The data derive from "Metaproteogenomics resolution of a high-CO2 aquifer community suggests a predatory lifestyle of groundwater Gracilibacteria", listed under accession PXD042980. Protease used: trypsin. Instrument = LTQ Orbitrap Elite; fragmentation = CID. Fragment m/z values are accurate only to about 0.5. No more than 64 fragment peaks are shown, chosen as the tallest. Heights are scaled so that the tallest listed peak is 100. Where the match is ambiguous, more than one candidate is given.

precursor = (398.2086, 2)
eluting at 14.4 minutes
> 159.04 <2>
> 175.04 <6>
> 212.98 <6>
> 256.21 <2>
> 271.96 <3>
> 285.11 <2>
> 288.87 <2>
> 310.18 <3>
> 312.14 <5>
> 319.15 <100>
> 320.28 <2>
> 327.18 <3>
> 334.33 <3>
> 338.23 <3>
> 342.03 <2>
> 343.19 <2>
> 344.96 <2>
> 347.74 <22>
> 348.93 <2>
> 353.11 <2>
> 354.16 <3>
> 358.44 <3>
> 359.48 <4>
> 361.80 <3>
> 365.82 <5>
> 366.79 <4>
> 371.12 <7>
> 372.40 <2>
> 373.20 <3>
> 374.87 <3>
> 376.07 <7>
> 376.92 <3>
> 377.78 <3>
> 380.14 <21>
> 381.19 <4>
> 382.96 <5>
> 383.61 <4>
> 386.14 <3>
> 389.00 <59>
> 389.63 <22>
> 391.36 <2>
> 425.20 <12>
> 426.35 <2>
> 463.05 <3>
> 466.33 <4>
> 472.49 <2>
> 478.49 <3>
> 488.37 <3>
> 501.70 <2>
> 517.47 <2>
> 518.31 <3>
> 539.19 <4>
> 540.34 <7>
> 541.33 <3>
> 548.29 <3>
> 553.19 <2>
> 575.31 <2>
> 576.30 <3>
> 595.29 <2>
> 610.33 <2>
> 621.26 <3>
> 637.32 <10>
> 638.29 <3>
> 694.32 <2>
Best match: TGPDLHR, probability 0.99
Precursor mass error: -1.1 ppm
Share of listed intensity explained: 57%
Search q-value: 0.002
Observed mass: 794.403 Da
Stretches of unproven order: none
Fragment matches: {"319.15": "y5++", "389.00": "precursor-H2O++", "347.74": "y6++", "425.20": "y3", "637.32": "y5", "540.34": "y4", "371.12": "b4", "175.04": "y1", "312.14": "y2", "541.33": "y4 iso1", "638.29": "y5 iso1", "621.26": "b6", "159.04": "b2", "426.35": "y3 iso1"}